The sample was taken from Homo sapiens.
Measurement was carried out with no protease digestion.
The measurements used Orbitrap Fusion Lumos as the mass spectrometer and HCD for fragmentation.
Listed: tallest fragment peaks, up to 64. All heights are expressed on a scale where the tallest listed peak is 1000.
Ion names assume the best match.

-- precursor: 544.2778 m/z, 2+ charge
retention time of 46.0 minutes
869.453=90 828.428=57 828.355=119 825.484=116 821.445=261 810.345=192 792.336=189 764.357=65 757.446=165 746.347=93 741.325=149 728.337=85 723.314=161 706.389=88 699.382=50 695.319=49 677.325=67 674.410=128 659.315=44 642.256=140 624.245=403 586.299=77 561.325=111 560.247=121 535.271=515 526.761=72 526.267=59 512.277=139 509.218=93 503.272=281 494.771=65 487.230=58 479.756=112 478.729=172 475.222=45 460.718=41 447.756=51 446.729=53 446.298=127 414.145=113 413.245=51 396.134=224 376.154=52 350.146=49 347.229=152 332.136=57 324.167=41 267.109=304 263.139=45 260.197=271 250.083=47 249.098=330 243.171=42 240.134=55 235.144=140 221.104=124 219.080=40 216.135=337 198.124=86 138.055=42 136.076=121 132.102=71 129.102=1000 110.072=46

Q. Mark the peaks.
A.
ion	m/z
imm H	110.072
y1	132.102
internal-SK-H2O	198.124
internal-SK	216.135
y2-NH3	243.171
b2-H2O	249.098
y2	260.197
b2	267.109
y3	347.229
b3-CH4SO	350.146
internal-M(+15.99)LD	376.154
b3-H2O	396.134
b3	414.145
y4	446.298
y8-CH4SO^2	447.756
internal-M(+15.99)LDV	475.222
b8^2	478.729
y8^2	479.756
b4-H2O	509.218
precursor-CH4SO^2	512.277
precursor-H2O^2	535.271
y5	561.325
b5-H2O	624.245
b5	642.256
y6	674.410
b6-CH4SO	677.325
b6-H2O	723.314
b6	741.325
y7-CH4SO	757.446
b7-CH4SO	764.357
b7-H2O	810.345
y7	821.445
b7	828.355

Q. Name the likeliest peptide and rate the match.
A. EHM(+15.99)LDVSKL [99%]

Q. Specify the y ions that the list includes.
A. y1, y2, y3, y4, y5, y6, y7 and y8.

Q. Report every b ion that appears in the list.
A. b2, b3, b5, b6, b7 and b8.